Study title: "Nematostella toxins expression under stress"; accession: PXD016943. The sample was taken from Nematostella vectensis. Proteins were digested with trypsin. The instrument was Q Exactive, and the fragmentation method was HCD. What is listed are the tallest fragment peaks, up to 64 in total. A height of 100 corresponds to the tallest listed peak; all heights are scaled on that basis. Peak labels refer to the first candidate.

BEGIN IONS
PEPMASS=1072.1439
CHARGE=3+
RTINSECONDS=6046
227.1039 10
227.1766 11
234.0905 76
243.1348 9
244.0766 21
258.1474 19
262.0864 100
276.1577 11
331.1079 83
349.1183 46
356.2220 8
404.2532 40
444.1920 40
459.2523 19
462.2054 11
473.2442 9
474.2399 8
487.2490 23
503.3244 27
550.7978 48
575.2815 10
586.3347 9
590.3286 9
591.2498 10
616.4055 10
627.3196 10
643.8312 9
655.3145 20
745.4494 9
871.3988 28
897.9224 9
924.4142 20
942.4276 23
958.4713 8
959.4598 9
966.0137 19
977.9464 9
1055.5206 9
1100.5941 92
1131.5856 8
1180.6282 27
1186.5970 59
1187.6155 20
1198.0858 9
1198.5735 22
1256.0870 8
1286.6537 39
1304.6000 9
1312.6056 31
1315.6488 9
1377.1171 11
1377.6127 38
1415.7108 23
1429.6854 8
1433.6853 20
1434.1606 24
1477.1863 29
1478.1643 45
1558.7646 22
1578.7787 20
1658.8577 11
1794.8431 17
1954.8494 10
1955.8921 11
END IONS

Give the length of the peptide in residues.
27 residues long.

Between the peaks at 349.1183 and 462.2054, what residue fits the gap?
The gap is 113.0871, which matches leucine or isoleucine (L/I), residue mass 113.0841.

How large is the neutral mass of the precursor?
In daltons, 3213.410, from (m/z − 1.00728) × 3.

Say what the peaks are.
276.1577 y(2) +EK | 404.2532 y(3) +K | 503.3244 y(4) +V | 616.4055 y(5) +I | 745.4494 y(6) +E | 1100.5941 y(9) +PEE | 550.7978 y(9)(2+) | 1286.6537 y(11) +GE | 643.8312 y(11)(2+) | 1415.7108 y(12) +E | 1578.7787 y(13) +Y | 1794.8431 y(15) +SE | 897.9224 y(15)(2+) | 1954.8494 y(16) +C(+57.02) | 977.9464 y(16)(2+) | 1312.6056 y(22)(2+) | 1377.1171 y(23)(2+) +E | 1433.6853 y(24)(2+) +L | 1477.1863 y(25)(2+) +S | 262.0864 b(2) +C(+57.02)T | 349.1183 b(3) +S | 462.2054 b(4) +L | 591.2498 b(5) +E | 258.1474 y(2)-H2O | 244.0766 b(2)-H2O | 331.1079 b(3)-H2O | 444.1920 b(4)-H2O | 234.0905 a(2) | 227.1039 int EP | 243.1348 int LE

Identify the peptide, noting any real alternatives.
C(+57.02)TSLENDAQQLC(+57.02)SEYEGEPEEEIVKEK
Confidence in the match: firm

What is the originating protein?
Spectrin beta chain (NEMVEDRAFT_v1g165235, A7S1C0), residues 990 to 1016.

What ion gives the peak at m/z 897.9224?
At m/z 897.9224 the ion is y(15)(2+), which denotes the last 15 residues (SEYEGEPEEEIVKEK), charge 2+.

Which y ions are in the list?
y2, y3, y4, y5, y6, y9, y11, y12, y13, y15, y16, y22, y23, y24 and y25.